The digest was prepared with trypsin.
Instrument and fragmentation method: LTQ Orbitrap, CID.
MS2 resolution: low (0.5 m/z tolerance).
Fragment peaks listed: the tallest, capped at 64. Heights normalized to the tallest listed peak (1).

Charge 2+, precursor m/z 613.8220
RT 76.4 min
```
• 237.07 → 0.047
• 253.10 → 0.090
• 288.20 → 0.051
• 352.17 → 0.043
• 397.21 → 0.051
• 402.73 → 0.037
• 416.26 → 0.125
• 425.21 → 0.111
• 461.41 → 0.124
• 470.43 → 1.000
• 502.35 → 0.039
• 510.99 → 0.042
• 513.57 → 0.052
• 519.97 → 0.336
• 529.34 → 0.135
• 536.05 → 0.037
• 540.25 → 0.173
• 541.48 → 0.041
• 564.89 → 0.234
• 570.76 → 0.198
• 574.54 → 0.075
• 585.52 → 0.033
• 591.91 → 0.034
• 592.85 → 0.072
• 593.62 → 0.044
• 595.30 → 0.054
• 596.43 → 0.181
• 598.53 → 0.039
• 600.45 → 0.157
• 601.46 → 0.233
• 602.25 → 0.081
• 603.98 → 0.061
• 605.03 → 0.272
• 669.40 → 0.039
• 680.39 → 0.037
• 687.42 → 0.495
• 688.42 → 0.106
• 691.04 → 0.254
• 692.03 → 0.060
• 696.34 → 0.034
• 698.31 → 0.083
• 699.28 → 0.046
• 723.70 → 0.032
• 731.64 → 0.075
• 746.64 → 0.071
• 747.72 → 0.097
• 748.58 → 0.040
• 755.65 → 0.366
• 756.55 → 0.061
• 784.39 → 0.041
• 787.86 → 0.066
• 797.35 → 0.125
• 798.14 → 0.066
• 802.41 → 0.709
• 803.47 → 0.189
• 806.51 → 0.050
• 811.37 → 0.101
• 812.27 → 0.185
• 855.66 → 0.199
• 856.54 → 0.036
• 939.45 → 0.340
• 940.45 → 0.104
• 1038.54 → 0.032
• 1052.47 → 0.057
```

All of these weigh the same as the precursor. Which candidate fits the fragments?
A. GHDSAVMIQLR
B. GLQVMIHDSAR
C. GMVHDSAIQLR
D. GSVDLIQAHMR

GMVHDSAIQLR, listed as C. A count of matched b and y ions gives 10 for A, 4 for B, 16 for C and 6 for D.

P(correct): 99%
Identified fragments:
- a4, 397.21
- y3, 416.26
- b4, 425.21
- y8-H2O^2 or b9-H2O^2, 461.41
- y8^2 or b9^2, 470.43
- y9^2, 519.97
- y4, 529.34
- b5, 540.25
- y5, 600.45
- precursor-H2O^2, 605.03
- y6-H2O, 669.40
- b7-H2O, 680.39
- y6, 687.42
- y6+i, 688.42
- b7, 698.31
- b7+i, 699.28
- y7-H2O, 784.39
- y7, 802.41
- y7+i, 803.47
- b8, 811.37
- y8 or b9, 939.45
- y9, 1038.54
- b10, 1052.47